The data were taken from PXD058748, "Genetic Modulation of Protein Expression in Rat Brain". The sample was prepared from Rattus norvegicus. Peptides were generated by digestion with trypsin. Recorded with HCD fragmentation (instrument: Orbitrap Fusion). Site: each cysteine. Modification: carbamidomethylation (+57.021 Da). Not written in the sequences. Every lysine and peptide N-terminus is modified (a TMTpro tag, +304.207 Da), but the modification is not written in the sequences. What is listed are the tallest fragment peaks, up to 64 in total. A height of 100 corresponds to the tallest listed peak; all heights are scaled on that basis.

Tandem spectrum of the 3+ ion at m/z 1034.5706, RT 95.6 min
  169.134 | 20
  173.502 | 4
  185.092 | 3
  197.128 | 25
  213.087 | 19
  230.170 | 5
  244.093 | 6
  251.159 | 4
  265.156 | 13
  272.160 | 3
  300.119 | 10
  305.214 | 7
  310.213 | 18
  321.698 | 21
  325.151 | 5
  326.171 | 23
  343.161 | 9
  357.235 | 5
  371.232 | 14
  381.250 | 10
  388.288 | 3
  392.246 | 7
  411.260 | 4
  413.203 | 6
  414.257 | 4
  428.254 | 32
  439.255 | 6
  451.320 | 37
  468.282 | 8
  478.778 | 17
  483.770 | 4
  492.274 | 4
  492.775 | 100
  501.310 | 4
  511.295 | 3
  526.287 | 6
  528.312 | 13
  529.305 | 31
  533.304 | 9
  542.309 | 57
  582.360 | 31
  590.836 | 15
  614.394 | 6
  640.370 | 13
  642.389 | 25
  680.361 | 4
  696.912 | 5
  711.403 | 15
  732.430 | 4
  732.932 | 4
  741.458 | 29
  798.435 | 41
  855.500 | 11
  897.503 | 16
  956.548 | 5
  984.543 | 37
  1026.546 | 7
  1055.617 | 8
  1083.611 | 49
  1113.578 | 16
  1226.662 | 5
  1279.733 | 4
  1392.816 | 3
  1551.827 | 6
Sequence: SHLVNEVPVLASPDLLSEVSEMK, confident, 99%
Modifications: only the fixed ones
Molecular formula: C125[13C]14H231N29[15N]4O43S
Theoretical neutral mass: 3100.6975 Da
Mass error: -2.4 ppm
Share of listed intensity explained: 93%
Measured neutral mass: 3100.690 Da
Peak labels:
492.775,b6++
542.309,b7++
1083.611,b7+
798.435,y4+
984.543,b6+
451.320,y1+
428.254,b5++
529.305,b2+
582.360,y2+
741.458,b4+
642.389,b3+
197.128,internal VP
326.171,internal EVP
321.698,b3++
169.134,internal VP-CO
213.087,internal PD
310.213,internal PVL
1113.578,y7+
897.503,y5+
590.836,b8++
711.403,y3+
371.232,b4++
265.156,b2++
640.370,b9++
855.500,b5+
381.250,internal PVLA
300.119,internal SPD
343.161,internal VNE
533.304,b7-H2O++
1055.617,a7+
468.282,internal PVLAS
392.246,b1+
1026.546,y6+
305.214,tag ion
244.093,internal NE
413.203,internal SPDL
614.394,a3+
526.287,internal PDLLS
439.255,internal PDLL
1551.827,y11+
696.912,b10++
1226.662,y8+
956.548,a6+
325.151,internal VNE-H2O
501.310,a2+
732.932,b11++ iso1
483.770,b6-H2O++
1279.733,b9+
732.430,b11++
1392.816,b10+
511.295,b2-H2O+
185.092,internal SP
272.160,internal LAS